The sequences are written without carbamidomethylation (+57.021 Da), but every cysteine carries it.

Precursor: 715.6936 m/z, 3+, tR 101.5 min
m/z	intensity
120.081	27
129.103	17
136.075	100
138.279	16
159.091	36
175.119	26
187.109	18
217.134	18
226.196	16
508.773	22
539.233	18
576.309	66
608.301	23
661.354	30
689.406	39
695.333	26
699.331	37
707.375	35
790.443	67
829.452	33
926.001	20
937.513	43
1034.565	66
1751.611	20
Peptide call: AGELEQAPEWPFTLSISNR, probability 0.90
Modifications: none
Calculated monoisotopic mass: 2144.0538 Da
Precursor error: +2.4 ppm
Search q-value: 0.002
Taxon: Rattus norvegicus
Precursor neutral mass: 2144.059 Da
Assigned peaks:
120.081	27	immonium F
129.103	17	?
136.075	100	?
138.279	16	?
159.091	36	immonium W
175.119	26	y1
187.109	18	?
217.134	18	?
226.196	16	?
508.773	22	?
539.233	18	?
576.309	66	y5
608.301	23	?
661.354	30	?
689.406	39	?
695.333	26	?
699.331	37	b7
707.375	35	?
790.443	67	y7
829.452	33	?
926.001	20	?
937.513	43	y8
1034.565	66	y9
1751.611	20	?

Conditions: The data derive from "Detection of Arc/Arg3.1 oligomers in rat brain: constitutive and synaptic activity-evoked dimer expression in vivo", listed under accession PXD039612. The sample was taken from Rattus norvegicus. Cleaved with trypsin. Mass spectrometer: Orbitrap Exploris 480. Fragmentation method: HCD.